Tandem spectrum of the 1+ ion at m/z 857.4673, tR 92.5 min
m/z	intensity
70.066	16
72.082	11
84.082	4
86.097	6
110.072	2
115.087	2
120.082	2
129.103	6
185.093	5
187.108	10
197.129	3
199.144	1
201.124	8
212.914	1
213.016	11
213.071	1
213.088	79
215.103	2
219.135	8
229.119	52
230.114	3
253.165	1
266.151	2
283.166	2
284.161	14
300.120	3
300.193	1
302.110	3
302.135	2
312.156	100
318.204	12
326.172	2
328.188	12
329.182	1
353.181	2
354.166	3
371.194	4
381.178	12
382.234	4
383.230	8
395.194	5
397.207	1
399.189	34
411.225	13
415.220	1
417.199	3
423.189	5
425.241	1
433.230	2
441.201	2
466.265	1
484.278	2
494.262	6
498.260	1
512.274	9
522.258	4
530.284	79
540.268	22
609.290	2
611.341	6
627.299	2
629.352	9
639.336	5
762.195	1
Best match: VEVPDVSL 99%
Modifications: none; Molecular formula: C38H64N8O14; Precursor error: +6.8 ppm; Protein: Neuroblast differentiation-associated protein AHNAK (AHNAK, Q09666); Protein's organism: Homo sapiens; Observed mass: 856.460 Da; Order not fixed by the main ion series: V1-E2, S7-L8
Ions assigned:
70.066	16	immonium P
72.082	11	immonium V
84.082	4	n/a
86.097	6	immonium L/I
110.072	2	n/a
115.087	2	n/a
120.082	2	n/a
129.103	6	n/a
185.093	5	PD-28 internal
187.108	10	VS internal
197.129	3	VP internal
199.144	1	n/a
201.124	8	a2
212.914	1	n/a
213.016	11	n/a
213.071	1	n/a
213.088	79	PD internal
215.103	2	DV internal
219.135	8	y2
229.119	52	b2
230.114	3	n/a
253.165	1	n/a
266.151	2	n/a
283.166	2	n/a
284.161	14	n/a
300.120	3	n/a
300.193	1	a3
302.110	3	n/a
302.135	2	DVS internal
312.156	100	VPD internal
318.204	12	y3
326.172	2	EVP internal
328.188	12	b3
329.182	1	n/a
353.181	2	n/a
354.166	3	n/a
371.194	4	n/a
381.178	12	n/a
382.234	4	n/a
383.230	8	n/a
395.194	5	n/a
397.207	1	n/a
399.189	34	PDVS internal
411.225	13	VPDV internal
415.220	1	y4-18
417.199	3	n/a
423.189	5	n/a
425.241	1	b4
433.230	2	y4
441.201	2	EVPD internal
466.265	1	n/a
484.278	2	n/a
494.262	6	n/a
498.260	1	n/a
512.274	9	y5-18
522.258	4	b5-18
530.284	79	y5
540.268	22	b5
609.290	2	n/a
611.341	6	y6-18
627.299	2	n/a
629.352	9	y6
639.336	5	b6
762.195	1	n/a

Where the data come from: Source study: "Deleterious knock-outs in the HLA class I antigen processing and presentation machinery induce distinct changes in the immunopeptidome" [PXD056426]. Organism: Homo sapiens. Conditions of this sample: strain: HAP1; material: cultured cells; extract: HLA class I immunopeptides (W6/32 immunoprecipitation). The experiment did not involve protease digestion of the sample. The spectra come from Q Exactive HF, and fragmentation was by HCD.